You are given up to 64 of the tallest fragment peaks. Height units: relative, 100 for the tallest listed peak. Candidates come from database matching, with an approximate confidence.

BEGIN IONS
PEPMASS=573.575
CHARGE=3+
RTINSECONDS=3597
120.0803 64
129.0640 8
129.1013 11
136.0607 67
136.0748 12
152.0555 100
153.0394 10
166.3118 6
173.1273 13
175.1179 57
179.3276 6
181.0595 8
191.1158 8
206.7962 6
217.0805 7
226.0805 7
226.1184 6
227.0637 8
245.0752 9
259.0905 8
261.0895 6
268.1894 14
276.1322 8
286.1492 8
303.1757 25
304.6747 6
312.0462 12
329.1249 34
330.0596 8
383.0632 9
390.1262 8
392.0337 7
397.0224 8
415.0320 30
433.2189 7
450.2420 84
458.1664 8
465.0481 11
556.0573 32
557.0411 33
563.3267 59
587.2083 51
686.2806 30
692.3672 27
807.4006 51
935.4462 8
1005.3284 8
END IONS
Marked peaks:
175.1179: y1
303.1757: y2
450.2420: y3
563.3267: y4
692.3672: y5
807.4006: y6
935.4462: y7
286.1492: y2-NH3
433.2189: y3-NH3
329.1249: b3-H3PO4
458.1664: b4-H3PO4
587.2083: b5-H3PO4
686.2806: b6-H3PO4
217.0805: DE-CO internal
227.0637: DE-H2O internal
245.0752: DE internal
259.0905: EE internal
261.0895: ME internal
276.1322: FQ internal
120.0803: Imm-F
Sequence: S(ph)QMEEVQDELFQR (prob. 99%)
PTMs: phosphorylation on S1; Molecular formula: C68H108N19O29PS; Calculated monoisotopic mass: 1717.7019 Da; Protein match: Epidermal growth factor receptor kinase substrate 8 (Eps8, Q08509); Residues: 684-696; Protein's organism: Mus musculus

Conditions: Sampled organism(s): Mus musculus. Cleavage enzyme: trypsin. Instrument for these spectra: Q Exactive.